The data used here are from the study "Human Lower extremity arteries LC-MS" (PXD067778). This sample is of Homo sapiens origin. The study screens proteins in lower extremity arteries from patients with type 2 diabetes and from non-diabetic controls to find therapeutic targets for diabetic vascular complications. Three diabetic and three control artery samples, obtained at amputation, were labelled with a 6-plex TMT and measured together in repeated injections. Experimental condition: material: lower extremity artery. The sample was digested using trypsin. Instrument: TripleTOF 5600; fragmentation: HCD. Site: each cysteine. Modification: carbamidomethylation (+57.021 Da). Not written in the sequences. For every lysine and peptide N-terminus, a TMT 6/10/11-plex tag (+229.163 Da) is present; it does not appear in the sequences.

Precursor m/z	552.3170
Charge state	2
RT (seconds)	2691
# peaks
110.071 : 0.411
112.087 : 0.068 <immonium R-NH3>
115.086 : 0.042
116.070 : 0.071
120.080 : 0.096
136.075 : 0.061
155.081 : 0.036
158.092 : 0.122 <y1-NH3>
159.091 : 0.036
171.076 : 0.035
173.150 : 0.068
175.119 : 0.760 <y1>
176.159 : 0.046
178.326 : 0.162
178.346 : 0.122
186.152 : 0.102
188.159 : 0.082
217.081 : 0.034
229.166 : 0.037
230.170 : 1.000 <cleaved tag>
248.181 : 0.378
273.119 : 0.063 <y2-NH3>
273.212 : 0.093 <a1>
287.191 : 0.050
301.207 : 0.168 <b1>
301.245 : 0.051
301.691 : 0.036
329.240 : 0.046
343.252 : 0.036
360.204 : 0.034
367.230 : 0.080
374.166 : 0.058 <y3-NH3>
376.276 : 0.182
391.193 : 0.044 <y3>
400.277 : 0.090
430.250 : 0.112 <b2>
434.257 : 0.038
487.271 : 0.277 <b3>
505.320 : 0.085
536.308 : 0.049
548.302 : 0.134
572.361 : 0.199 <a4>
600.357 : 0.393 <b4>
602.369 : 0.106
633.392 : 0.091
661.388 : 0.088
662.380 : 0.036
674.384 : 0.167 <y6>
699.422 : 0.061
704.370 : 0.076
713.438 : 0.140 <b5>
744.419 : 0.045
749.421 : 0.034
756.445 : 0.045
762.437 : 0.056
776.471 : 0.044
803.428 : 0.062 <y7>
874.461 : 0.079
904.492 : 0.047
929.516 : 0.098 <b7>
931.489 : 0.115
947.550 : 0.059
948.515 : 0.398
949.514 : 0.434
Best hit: AEGILTDR
Confidence: high
Elemental formula: C44[13C]4H83N12[15N]O16
Theoretical neutral mass: 1102.6185 Da
Intensity explained: 46%
Cleavages seen: 6 of 7
Species: Homo sapiens
Precursor neutral mass: 1102.619 Da
Order taken from the database: T6-D7